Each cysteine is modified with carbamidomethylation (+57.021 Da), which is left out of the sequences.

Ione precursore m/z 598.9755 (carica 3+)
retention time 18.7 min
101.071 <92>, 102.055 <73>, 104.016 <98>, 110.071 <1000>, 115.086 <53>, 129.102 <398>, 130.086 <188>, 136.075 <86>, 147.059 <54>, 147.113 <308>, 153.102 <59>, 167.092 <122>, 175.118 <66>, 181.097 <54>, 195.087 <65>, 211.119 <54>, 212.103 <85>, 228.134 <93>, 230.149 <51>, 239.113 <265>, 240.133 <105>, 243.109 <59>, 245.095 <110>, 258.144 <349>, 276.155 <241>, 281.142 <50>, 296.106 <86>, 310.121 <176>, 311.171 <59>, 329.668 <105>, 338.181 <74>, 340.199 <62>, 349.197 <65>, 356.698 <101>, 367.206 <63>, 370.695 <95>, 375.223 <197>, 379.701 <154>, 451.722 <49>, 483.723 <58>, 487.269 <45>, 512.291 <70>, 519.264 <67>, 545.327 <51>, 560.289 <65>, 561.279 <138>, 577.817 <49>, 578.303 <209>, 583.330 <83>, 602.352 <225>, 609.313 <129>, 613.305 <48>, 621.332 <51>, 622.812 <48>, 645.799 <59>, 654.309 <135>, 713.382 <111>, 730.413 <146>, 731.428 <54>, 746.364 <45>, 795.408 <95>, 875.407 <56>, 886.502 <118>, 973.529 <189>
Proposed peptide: HTKPNPM(ox)SGVQGGIVEK [secure]
Modified residues: oxidation on M7 | Elemental formula: C76H127N23O25S | Mass error: -2.6 ppm | Share of listed intensity explained: 74% | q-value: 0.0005
Ions assigned:
  147.113 y1
  276.155 y2
  375.223 y3
  545.327 y5
  602.352 y6
  730.413 y7
  886.502 y9
  973.529 y10
  487.269 y10++
  609.313 y12++
  239.113 b2
  367.206 b3
  578.303 b5
  338.181 b6++
  483.723 b9++
  654.309 b13++
  129.102 y1-H2O
  130.086 y1-NH3
  258.144 y2-H2O
  713.382 y7-NH3
  356.698 y7-H2O++
  349.197 b3-H2O
  560.289 b5-H2O
  561.279 b5-NH3
  281.142 b5-NH3++
  329.668 b6-NH3++
  645.799 b13-NH3++
  211.119 a2
  212.103 internal-PN
  228.134 internal-VQ
  230.149 internal-TK
  243.109 internal-QGG
  245.095 internal-PM(ox)
  340.199 internal-KPN
  101.071 imm Q
  102.055 imm E
  110.071 imm H

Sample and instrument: Digestion protease: trypsin. These are HCD spectra acquired on LTQ Orbitrap Velos.